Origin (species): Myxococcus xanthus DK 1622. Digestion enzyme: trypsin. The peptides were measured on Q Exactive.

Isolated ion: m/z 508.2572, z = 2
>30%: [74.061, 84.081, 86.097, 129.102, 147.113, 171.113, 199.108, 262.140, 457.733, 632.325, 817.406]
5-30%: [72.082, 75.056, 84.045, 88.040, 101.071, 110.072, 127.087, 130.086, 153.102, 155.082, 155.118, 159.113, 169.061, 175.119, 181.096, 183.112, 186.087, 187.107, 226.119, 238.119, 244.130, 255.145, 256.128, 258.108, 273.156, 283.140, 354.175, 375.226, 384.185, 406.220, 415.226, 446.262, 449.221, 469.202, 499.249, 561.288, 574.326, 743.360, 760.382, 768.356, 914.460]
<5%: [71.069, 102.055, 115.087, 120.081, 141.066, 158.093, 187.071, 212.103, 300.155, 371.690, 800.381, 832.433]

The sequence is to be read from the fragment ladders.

The 2+ precursor at m/z 508.2572 corresponds to a neutral mass of 1014.500 Da.

Beginning at water plus a proton (19.018), read the y ions from the C-terminus:
y1 147.113: +128.095 = K
y2 262.140: +115.027 = D
y3 375.226: +113.086 = L/I
y4 446.262: +71.036 = A
y5 561.288: +115.026 = D
y6 632.325: +71.037 = A
y7 760.382: +128.057 = Q
y8 817.406: +57.024 = G
y9 914.460: +97.054 = P
Beyond the last y ion, up to the whole peptide (MH+): 101.05 = T

b series, read from the N-terminus, starting from a proton (1.007):
b2 199.108: +198.101 = a gap, perhaps P + T
b3 256.128: +57.020 = G
b4 384.185: +128.057 = Q

The match is TPGQADALDK (calculated mass 1014.498 Da). These steps cannot tell L from I.

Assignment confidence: 99%
Matched peaks:
y9²⁺ 457.733
y8 817.406
a2 171.113
y1 147.113
y1-H2O 129.102
y2 262.140
immonium L/I 86.097
immonium K-NH3 84.081
b2 199.108
a1 74.061
y6 632.325
int PG 155.082
y1-NH3 130.086
y4 446.262
int PGQ 283.140
immonium Q-NH3 84.045
immonium Q 101.071
y5 561.288
int PGQAD 469.202
int GQ 186.087
y9-NH3²⁺ 449.221
y7 760.382
int PG-CO 127.087
b3 256.128
b3-H2O 238.119
y7-NH3 743.360
y3 375.226
y9 914.460
int ADA 258.108
int PGQA 354.175
b4 384.185
precursor-H2O²⁺ 499.249
y2-H2O 244.130
immonium D 88.040
b2-H2O 181.096
int DAL 300.155
y7-H2O²⁺ 371.690
int GQ-CO 158.093
int AD 187.071
y8-NH3 800.381